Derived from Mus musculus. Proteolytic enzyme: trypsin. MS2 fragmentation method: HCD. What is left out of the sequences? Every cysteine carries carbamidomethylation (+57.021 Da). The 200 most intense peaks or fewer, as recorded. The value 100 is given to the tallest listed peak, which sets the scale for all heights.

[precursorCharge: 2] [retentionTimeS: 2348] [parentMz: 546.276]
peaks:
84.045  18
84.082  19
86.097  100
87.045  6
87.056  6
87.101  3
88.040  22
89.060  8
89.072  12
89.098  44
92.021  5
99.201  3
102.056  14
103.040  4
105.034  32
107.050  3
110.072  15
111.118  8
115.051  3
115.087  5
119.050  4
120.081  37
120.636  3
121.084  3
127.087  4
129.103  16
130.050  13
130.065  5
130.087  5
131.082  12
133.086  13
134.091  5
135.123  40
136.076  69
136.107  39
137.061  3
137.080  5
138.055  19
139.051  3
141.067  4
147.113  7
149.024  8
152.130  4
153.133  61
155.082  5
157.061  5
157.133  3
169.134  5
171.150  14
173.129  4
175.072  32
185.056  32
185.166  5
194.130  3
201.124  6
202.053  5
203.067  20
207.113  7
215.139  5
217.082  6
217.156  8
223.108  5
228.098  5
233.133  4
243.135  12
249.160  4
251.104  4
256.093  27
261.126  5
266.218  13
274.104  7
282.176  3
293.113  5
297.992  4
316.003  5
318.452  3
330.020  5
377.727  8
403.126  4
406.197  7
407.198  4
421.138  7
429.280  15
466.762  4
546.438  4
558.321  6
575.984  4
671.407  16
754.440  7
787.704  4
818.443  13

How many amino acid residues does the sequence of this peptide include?
Residue count: 9.

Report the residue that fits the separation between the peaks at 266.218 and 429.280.
The interval measures 163.062 and matches tyrosine (Y), residue mass 163.063.

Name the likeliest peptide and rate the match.
DSAM(+15.99)LEYLK(+6.02) - 99%

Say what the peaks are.
84.045  immonium E-H2O
86.097  immonium L/I
87.101  immonium L/I iso1
88.040  a1
102.056  immonium E
135.123  y1-H2O
136.076  immonium Y
136.107  y1-NH3
137.080  immonium Y iso1
153.133  y1
175.072  a2
185.056  b2-H2O
203.067  b2
215.139  internal LE-CO
233.133  internal M(+15.99)L-CO
243.135  internal LE
256.093  b3-H2O
261.126  internal M(+15.99)L
266.218  y2
274.104  b3
293.113  internal EY
403.126  b4-H2O
406.197  internal LEY
407.198  internal LEY iso1
421.138  b4
429.280  y3
558.321  y4
671.407  y5
754.440  y6-CH4SO
818.443  y6

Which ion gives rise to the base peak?
That's immonium L/I at m/z 86.097, in other words the immonium ion of leucine or isoleucine.

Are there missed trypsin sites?
Zero.

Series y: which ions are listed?
y1, y2, y3, y4, y5 and y6.